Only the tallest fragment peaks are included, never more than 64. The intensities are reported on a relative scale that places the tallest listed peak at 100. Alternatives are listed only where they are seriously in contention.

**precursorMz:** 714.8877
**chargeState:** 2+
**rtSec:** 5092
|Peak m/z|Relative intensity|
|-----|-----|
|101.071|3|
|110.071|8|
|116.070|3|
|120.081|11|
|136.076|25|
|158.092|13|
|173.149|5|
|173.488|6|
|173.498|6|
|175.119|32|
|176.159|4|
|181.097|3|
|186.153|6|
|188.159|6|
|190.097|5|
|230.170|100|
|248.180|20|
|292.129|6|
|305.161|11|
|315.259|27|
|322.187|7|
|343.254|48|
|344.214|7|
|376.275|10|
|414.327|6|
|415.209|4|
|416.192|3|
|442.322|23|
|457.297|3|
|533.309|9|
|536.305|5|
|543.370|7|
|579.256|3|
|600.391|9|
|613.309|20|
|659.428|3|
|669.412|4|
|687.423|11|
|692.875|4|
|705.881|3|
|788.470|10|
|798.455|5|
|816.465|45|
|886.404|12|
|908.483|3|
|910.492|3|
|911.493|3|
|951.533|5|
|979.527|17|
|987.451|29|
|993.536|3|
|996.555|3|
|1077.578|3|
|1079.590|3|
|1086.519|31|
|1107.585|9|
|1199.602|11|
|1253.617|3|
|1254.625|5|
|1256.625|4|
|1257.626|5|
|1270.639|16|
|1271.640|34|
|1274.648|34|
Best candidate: [TMT6plex]-LVTGSEYQFR - 99%
Chemical formula: C62[13C]4H102N15[15N]O19
Matched intensity: 68%
Backbone bonds with an ion: 9 of 9
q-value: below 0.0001
Residues the ladder does not order: none
Interpreted peaks: 101.071 -> immonium Q, 120.081 -> immonium F, 136.076 -> immonium Y, 158.092 -> y1-NH3+, 175.119 -> y1+, 230.170 -> cleaved tag, 292.129 -> int(YQ), 305.161 -> y2-NH3+, 315.259 -> a1+, 322.187 -> y2+, 343.254 -> b1+, 414.327 -> a2+, 442.322 -> b2+, 543.370 -> b3+, 600.391 -> b4+, 613.309 -> y4+, 659.428 -> a5+, 669.412 -> b5-H2O+, 687.423 -> b5+, 705.881 -> p-H2O++, 788.470 -> a6+, 798.455 -> b6-H2O+, 816.465 -> b6+, 886.404 -> y7+, 951.533 -> a7+, 979.527 -> b7+, 987.451 -> y8+, 1079.590 -> a8+, 1086.519 -> y9+, 1107.585 -> b8+

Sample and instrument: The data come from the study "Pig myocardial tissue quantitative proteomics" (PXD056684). Sample source (organism): Sus scrofa domesticus. The study asks how low cumulative doses of doxorubicin affect the myocardium of pigs with pre-existing left ventricular pressure overload from aortic banding. Sixteen pigs were split into control, doxorubicin, banding and banding plus doxorubicin groups, and the heart tissue was analysed by TMT10plex quantitative proteomics, with groups mixed within each multiplex run. Conditions of this sample: strain: Large White; material: myocardial tissue. Proteins were subjected to digestion with trypsin. The peptide ions were fragmented by HCD; the mass spectrometer was Orbitrap Fusion.